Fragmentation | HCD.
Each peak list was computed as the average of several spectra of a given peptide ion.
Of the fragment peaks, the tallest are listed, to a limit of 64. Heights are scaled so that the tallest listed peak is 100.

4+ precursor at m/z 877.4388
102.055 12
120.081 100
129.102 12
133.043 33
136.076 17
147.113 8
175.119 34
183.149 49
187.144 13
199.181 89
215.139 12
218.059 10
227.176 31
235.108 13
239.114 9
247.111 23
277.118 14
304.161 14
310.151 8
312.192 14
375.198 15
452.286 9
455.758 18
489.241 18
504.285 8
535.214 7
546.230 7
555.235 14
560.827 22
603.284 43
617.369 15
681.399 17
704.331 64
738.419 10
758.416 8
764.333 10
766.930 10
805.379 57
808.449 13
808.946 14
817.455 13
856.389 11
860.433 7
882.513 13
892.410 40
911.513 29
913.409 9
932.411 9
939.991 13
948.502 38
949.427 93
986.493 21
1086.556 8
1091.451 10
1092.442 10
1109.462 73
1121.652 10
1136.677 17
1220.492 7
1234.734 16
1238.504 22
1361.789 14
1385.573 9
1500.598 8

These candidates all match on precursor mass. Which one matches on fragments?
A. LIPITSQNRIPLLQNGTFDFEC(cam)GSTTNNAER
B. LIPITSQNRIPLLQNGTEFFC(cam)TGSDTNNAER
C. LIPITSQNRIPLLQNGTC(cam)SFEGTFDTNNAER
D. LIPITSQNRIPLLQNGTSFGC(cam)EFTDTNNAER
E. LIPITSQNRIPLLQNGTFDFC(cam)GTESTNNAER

(A)
For the b and y ions, the match counts are 17 for A, 9 for B, 9 for C, 9 for D and 12 for E.

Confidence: 99%
Matched peaks: 102.06 -> imm E; 120.08 -> imm F; 133.04 -> imm C(cam); 175.12 -> y1; 187.14 -> int(IT-CO); 199.18 -> a2; 215.14 -> int(IT); 218.06 -> int(C(cam)G); 227.18 -> b2; 277.12 -> int(FE); 304.16 -> y2; 312.19 -> int(PIT); 375.20 -> y3; 452.29 -> int(PLLQ); 489.24 -> y4; 546.23 -> y10-H2O²⁺; 555.24 -> y10²⁺; 603.28 -> y5; 617.37 -> b11²⁺; 704.33 -> y6; 805.38 -> y7; 892.41 -> y8; 932.41 -> y9-NH3; 949.43 -> y9; 1091.45 -> y10-H2O; 1092.44 -> y10-NH3; 1109.46 -> y10; 1136.68 -> b10; 1220.49 -> y11-H2O; 1238.50 -> y11; 1385.57 -> y12; 1500.60 -> y13